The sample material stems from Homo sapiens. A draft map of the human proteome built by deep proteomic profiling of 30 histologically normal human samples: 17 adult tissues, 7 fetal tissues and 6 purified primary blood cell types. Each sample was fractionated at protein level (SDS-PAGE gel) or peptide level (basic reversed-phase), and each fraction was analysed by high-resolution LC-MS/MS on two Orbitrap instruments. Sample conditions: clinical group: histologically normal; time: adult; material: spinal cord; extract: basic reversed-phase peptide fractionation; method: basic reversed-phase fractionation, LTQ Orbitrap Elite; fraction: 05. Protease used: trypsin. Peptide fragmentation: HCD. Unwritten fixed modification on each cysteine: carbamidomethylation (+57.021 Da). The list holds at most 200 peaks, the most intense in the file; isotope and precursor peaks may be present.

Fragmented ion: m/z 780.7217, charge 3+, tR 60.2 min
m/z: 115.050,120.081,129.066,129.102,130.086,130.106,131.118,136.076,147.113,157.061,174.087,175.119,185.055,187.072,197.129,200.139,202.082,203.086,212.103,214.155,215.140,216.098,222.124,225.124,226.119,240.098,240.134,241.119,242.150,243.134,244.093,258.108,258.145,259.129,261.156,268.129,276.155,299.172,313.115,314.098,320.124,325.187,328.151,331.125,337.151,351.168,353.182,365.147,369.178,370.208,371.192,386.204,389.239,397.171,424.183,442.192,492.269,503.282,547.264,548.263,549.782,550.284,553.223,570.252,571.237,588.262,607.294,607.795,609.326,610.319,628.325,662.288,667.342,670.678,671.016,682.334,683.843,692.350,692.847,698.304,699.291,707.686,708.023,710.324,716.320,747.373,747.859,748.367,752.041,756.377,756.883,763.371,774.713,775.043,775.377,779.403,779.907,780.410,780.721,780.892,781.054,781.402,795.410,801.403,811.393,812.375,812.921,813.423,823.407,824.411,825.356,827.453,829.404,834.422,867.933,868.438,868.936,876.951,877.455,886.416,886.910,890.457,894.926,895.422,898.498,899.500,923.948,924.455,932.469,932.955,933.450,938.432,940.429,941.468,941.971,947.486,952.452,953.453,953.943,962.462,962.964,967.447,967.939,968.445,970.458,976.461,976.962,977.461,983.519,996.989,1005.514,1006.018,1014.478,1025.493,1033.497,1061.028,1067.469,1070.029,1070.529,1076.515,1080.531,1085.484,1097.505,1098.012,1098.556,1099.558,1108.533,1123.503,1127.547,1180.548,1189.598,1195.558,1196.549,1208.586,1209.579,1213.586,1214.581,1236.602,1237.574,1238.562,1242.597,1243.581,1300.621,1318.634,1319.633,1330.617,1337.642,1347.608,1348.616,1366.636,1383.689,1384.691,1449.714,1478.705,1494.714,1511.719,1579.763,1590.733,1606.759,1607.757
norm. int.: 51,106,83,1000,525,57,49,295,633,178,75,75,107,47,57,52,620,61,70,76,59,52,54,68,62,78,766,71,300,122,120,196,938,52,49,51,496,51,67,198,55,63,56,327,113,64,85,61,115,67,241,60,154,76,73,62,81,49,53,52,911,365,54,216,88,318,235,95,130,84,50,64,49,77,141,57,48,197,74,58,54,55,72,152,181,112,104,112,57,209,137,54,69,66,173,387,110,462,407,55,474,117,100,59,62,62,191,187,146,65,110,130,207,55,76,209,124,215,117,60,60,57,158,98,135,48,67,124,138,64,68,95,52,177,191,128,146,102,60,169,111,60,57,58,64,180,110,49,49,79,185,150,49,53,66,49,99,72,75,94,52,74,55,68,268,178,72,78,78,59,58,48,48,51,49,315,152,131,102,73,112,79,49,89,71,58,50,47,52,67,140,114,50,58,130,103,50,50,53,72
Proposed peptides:
1. SNEKEQLQGLN(deam)DRFAGYIEK (prob. 0.99)
Precursor mass error: +1.7 ppm | Explained intensity: 66% | Cleavages seen: 16 of 19 | Protein match: Neurofilament medium polypeptide (NEFM, P07197) | Residues: 99-118 | Neutral mass: 2339.143 Da
Fragment matches:
  147.11 y1
  276.16 y2
  389.24 y3
  609.33 y5
  492.27 y8^2+
  1098.56 y9
  549.78 y9^2+
  1213.59 y10
  607.29 y10^2+
  1383.69 y12
  692.35 y12^2+
  756.38 y13^2+
  812.92 y14^2+
  876.95 y15^2+
  941.47 y16^2+
  1005.51 y17^2+
  670.68 y17^3+
  1070.03 y18^2+
  202.08 b2
  331.13 b3
  588.26 b5
  716.32 b6
  829.40 b7
  1014.48 b9
  1242.60 b11
  894.93 b16^2+
  976.46 b17^2+
  129.10 y1-H2O
  130.09 y1-NH3
  258.15 y2-H2O
  259.13 y2-NH3
  1494.71 y13-NH3
  747.37 y13-H2O^2+
  747.86 y13-NH3^2+
  868.44 y15-NH3^2+
  932.47 y16-H2O^2+
  932.96 y16-NH3^2+
  1061.03 y18-H2O^2+
  185.06 b2-NH3
  313.12 b3-H2O
  314.10 b3-NH3
  442.19 b4-NH3
  570.25 b5-H2O
  571.24 b5-NH3
  698.30 b6-H2O
  699.29 b6-NH3
  811.39 b7-H2O
  812.38 b7-NH3
  940.43 b8-NH3
  748.37 b13-H2O^2+
  886.42 b16-NH3^2+
  967.45 b17-H2O^2+
  174.09 a2
  774.71 precursor-H2O^3+
  780.72 precursor^3+
  129.07 internal AG
  214.16 internal QL-CO
  215.14 internal IE-CO
  216.10 internal NE-CO
  225.12 internal IE-H2O
  240.10 internal EQ-H2O
  242.15 internal QL
  243.13 internal IE
  244.09 internal NE
  258.11 internal EQ
  299.17 internal LQG
  353.18 internal EQL-H2O
  370.21 internal QLQ
  371.19 internal EQL
  386.20 internal KEQ
  120.08 immonium F
  136.08 immonium Y
  130.11 y1-H2O isotope
  203.09 b2 isotope
  550.28 y9^2+ isotope
  607.80 y10^2+ isotope
  671.02 y17^3+ isotope
  692.85 y12^2+ isotope
  756.88 y13^2+ isotope
  775.04 precursor-H2O^3+ isotope
  775.38 precursor-H2O^3+ 2nd isotope
  781.05 precursor^3+ isotope
  813.42 y14^2+ isotope
  868.94 y15-NH3^2+ isotope
  877.46 y15^2+ isotope
  886.91 b16-NH3^2+ isotope
  895.42 b16^2+ isotope
  933.45 y16-NH3^2+ isotope
  941.97 y16^2+ isotope
  976.96 b17^2+ isotope
  977.46 b17^2+ 2nd isotope
  1006.02 y17^2+ isotope
  1070.53 y18^2+ isotope
  1099.56 y9 isotope
  1214.58 y10 isotope
  1384.69 y12 isotope